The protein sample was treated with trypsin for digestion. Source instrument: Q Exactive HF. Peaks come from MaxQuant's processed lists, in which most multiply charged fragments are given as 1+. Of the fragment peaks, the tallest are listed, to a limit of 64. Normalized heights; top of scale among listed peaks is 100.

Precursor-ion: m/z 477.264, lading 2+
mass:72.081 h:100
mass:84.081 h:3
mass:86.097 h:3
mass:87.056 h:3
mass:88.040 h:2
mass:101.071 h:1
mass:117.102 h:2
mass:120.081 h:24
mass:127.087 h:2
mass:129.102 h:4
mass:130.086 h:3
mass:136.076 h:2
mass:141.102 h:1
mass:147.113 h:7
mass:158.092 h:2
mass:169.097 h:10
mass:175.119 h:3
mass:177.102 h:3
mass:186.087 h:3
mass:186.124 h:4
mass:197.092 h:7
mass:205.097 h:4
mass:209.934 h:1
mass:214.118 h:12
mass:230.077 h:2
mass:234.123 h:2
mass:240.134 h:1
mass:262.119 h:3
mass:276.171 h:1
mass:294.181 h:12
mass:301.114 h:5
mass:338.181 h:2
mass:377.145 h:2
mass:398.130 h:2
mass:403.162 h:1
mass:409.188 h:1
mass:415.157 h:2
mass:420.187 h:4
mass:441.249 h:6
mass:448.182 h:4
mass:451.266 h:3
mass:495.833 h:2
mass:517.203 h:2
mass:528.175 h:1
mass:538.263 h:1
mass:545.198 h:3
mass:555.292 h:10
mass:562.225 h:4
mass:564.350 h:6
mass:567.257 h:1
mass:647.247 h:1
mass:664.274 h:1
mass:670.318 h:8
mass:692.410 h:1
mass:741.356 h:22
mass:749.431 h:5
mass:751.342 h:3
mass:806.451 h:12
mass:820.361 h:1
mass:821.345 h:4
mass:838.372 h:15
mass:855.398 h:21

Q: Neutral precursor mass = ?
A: The m/z less the proton mass (1.00728), all multiplied by 2, is 952.513 Da.

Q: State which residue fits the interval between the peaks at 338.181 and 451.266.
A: Gap 113.085: leucine or isoleucine (L/I), residue mass 113.084.

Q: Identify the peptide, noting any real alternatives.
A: FGGQLLYR [0.99]

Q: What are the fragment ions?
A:
86.097: immonium L/I
101.071: immonium Q
120.081: immonium F
136.076: immonium Y
158.092: y1-NH3
175.119: y1
177.102: a2
205.097: b2
234.123: a3
262.119: b3
338.181: y2
451.266: y3
564.350: y4
692.410: y5
749.431: y6
806.451: y7

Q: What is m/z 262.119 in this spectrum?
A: Peak at m/z 262.119, assigned b3: the first 3 residues (FGG), charge 1+.

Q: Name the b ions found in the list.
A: b2 and b3.

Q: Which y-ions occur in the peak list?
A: y1, y2, y3, y4, y5, y6 and y7.

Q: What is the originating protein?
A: Uncharacterized protein (NVIE_015510, A0A060HKN1), residues 50 to 57.